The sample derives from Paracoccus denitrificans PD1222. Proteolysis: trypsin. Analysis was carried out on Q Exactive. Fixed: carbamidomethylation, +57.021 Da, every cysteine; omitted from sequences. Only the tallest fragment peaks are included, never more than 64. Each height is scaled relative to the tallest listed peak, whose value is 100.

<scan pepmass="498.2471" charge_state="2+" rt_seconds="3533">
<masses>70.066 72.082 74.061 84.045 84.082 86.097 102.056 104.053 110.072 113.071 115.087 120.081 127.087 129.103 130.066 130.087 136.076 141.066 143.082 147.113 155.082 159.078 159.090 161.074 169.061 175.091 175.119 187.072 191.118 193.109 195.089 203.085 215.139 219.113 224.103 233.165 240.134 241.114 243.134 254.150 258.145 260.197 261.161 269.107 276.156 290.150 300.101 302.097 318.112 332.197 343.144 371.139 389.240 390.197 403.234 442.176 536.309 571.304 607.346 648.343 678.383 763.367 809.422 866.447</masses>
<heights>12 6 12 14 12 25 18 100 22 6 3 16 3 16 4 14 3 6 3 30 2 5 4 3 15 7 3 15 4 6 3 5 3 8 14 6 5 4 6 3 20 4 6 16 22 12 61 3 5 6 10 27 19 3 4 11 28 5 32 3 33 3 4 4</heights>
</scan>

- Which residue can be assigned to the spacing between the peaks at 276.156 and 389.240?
  Gap 113.084: leucine or isoleucine (L/I), residue mass 113.084.

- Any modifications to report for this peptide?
  No, nothing to report.

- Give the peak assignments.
  147.11	y1
276.16	y2
389.24	y3
536.31	y4
607.35	y5
678.38	y6
809.42	y7
866.45	y8
187.07	b2
318.11	b3
129.10	y1-H2O
130.09	y1-NH3
258.15	y2-H2O
169.06	b2-H2O
300.10	b3-H2O
371.14	b4-H2O
442.18	b5-H2O
102.06	a1
159.08	a2
115.09	AA-CO internal
143.08	AA internal
175.09	MA-CO internal
191.12	AF-CO internal
203.09	MA internal
215.14	LE-CO internal
219.11	AF internal
233.17	FL-CO internal
243.13	LE internal
261.16	FL internal
290.15	AAF internal
332.20	AFL internal
403.23	AAFL internal
84.05	imm. E-H2O
84.08	imm. K-NH3
86.10	imm. L/I
104.05	imm. M
120.08	imm. F

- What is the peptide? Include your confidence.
  EGMAAFLEK
Confidence: 0.99
Also possible: -

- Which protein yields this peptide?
  enoyl-CoA hydratase (Pden_4513, A1BAN3), residues 242 to 250.

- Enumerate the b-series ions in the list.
  b2 and b3.

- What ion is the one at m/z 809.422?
  m/z 809.422 is labelled y7, which refers to the last 7 residues (MAAFLEK), charge 1+.